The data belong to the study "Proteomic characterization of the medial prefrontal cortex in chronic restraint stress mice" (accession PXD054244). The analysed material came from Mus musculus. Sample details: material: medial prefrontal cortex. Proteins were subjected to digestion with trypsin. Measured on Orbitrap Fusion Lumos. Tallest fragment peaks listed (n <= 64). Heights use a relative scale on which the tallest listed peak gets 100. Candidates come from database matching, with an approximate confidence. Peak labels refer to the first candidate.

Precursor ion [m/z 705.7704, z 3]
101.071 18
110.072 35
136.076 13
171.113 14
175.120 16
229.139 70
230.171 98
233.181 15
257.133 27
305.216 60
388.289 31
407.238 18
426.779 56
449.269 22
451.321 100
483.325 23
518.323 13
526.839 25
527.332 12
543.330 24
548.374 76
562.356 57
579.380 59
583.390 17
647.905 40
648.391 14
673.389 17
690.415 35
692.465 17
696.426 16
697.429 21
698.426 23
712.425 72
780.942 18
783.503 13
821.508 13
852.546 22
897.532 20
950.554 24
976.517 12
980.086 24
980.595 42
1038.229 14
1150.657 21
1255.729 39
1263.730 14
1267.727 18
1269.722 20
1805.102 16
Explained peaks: y1+ = 451.321, y2+ = 579.380, y3+ = 692.465, y4+ = 821.508, y5+ = 950.554, y7+ = 1150.657, y8+ = 1263.730, b2+ = 852.546, b2++ = 426.779, b3++ = 483.325, b4++ = 526.839, b6++ = 647.905, b7++ = 712.425, y2-NH3+ = 562.356, b4-NH3++ = 518.323, imm Q = 101.071, intact tag = 305.216
Best hit: [+304.2071]-K[+304.2071]DLSLEEIQK[+304.2071] (confidence 99%)
Modifications: a TMTpro tag on the N-terminus, a TMTpro tag on K1 and a TMTpro tag on K10 | Molecular formula: C76[13C]21H166N16[15N]6O28 | Intensity explained: 43%